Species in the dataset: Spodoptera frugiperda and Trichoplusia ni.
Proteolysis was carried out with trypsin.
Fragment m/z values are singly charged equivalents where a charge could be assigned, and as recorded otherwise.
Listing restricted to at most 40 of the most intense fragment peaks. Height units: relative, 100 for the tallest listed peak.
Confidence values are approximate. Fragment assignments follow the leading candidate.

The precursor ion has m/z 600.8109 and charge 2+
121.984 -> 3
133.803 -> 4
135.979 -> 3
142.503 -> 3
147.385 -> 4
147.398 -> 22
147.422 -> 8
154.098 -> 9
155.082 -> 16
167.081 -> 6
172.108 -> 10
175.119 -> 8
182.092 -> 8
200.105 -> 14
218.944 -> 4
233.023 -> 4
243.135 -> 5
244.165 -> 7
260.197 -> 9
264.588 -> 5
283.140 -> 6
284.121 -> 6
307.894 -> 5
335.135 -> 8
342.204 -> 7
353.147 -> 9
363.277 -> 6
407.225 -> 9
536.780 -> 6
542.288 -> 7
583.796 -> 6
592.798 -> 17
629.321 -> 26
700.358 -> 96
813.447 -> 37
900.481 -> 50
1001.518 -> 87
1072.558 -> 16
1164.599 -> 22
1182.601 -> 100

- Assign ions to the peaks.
  175.119 y1+ +R, 542.288 y4+ +HMV, 629.321 y5+ +S, 700.358 y6+ +A, 813.447 y7+ +I, 407.225 y7++, 900.481 y8+ +S, 1001.518 y9+ +T, 1072.558 y10+ +A, 536.780 y10++, 200.105 b2+ +QA, 182.092 b2-H2O+, 283.140 b3-H2O+, 284.121 b3-NH3+, 172.108 a2+

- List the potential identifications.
  #1 QATSIASHMVR	99%

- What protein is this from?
  Uncharacterized protein LOC113504345 isoform X1 (LOC113504345, A0A7E5WNX0, Trichoplusia ni), residues 1320 to 1330.

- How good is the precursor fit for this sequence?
  The m/z should be 600.8113 in theory, so the error is -0.7 ppm.

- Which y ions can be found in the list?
  y1, y4, y5, y6, y7, y8, y9 and y10.

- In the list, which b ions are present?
  b2.